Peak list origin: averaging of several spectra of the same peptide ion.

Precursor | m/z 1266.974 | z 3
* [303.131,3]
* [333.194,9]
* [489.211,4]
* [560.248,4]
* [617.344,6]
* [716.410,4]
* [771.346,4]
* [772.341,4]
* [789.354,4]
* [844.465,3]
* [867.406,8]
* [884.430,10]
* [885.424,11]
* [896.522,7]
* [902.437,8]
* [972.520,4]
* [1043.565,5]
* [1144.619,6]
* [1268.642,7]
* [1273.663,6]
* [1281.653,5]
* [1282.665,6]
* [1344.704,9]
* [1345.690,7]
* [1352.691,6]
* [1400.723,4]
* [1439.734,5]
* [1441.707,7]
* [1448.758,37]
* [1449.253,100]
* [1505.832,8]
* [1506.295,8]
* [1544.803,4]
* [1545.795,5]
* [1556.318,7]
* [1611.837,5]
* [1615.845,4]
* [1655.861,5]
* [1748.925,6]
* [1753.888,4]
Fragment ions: 333.19 y2; 617.34 y5; 716.41 y6; 844.47 y7; 972.52 y8; 1043.57 y9; 1144.62 y10; 1273.66 y11; 1344.70 y12; 1544.80 y14; 1615.85 y15; 1400.72 y25++; 1449.25 y26++; 1556.32 y28++; 1655.86 y30++; 1748.93 y31++; 303.13 b3; 489.21 b4; 560.25 b5; 789.35 b7; 902.44 b8; 1611.84 y29-NH3++; 771.35 b7-H2O; 772.34 b7-NH3; 884.43 b8-H2O; 885.42 b8-NH3; 1345.69 y12 13C; 1545.80 y14 13C
Top candidate: TSNWAQTLPPEQRPTFTQ[+0.9840]VASLAETAQQVNAVWK, about even; TSNWAQTLPPEQ[+0.9840]RPTFTQVASLAETAQQVNAVWK, about even
Too few site-determining ions to place the modification firmly.
Protein's organism: Escherichia coli

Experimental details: Taxonomy: Escherichia coli. Dissociation method: HCD.